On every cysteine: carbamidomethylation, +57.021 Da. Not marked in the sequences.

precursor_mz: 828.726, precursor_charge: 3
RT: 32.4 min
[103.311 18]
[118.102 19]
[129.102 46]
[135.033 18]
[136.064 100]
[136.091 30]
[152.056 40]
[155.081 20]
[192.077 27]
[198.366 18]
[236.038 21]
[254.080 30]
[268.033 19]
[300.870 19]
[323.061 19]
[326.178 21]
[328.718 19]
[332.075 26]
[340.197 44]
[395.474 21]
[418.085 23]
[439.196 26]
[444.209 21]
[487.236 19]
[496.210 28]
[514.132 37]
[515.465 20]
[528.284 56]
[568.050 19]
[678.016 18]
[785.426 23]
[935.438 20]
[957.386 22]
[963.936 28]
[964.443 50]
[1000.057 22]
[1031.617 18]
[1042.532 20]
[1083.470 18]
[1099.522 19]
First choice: GTKAEAGEGAADGAAADGAEGAKPAAGGR
Confidence in the match: possible
Competing matches: none in contention
Observed mass: 2483.156 Da
Ion assignments: y6 (528.284), y22 2+ (935.438), y23 2+ +G (963.936), y26 2+ +AEA (1099.522), b4-H2O (340.197), y23 2+ M+1 (964.443)

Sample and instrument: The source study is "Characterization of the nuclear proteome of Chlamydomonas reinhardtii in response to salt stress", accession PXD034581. The biological material was derived from Chlamydomonas reinhardtii. Recorded for this sample: strain: CC-503 cw92 mt+; material: cells; extract: nuclear proteins; medium: TAP medium; time: 24 h. Enzyme: trypsin. These spectra were measured on maXis.